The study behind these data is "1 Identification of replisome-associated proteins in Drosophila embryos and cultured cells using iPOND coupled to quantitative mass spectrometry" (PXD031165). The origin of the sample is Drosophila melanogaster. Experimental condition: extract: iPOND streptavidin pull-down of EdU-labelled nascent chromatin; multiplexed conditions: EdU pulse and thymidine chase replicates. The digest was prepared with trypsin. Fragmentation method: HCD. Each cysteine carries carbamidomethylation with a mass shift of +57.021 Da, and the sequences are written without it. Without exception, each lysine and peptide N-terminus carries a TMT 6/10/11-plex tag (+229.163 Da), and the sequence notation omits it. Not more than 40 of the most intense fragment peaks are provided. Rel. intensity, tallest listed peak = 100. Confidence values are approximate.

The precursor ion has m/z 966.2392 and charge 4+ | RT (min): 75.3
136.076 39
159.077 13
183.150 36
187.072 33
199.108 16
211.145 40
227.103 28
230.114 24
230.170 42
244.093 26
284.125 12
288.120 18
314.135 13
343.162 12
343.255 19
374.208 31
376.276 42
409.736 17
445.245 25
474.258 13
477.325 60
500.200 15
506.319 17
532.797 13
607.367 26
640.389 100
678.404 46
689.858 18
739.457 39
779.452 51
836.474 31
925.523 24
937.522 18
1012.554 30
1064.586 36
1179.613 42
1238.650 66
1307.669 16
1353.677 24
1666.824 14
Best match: IYTATGEVDQATGEPLYAATQVDPESGEVYTK
Assignment confidence: 0.99
Modified residues: only the fixed ones | Precursor error: +0.7 ppm | Share of listed intensity explained: 92% | Bonds covered: 17 of 31 | Taxon: Drosophila melanogaster | Observed mass: 3860.928 Da | Order taken from the database: E7-V8, A11-V22, P24-E25, G27-E28
Annotation: Imm-Y (136.08), int(TG) (159.08), int(PL-CO) (183.15), int(GE) (187.07), int(EP-CO) (199.11), int(PL) (211.15), int(EP) (227.10), int(TQ) (230.11), whole tag (230.17), int(DQ) (244.09), int(GEP) (284.13), int(TGE) (288.12), int(PES) (314.14), int(VDQ) (343.16), b1 (343.26), int(PLY) (374.21), y1 (376.28), int(PLYA) (445.25), y2 (477.33), int(PESGE) (500.20), b2 (506.32), b3 (607.37), y3 (640.39), b4 (678.40), y4 (739.46), b5 (779.45), b6 (836.47), y6 (925.52), y7 (1012.55), b8 (1064.59), b9 (1179.61), y9 (1238.65), b10 (1307.67), y10 (1353.68)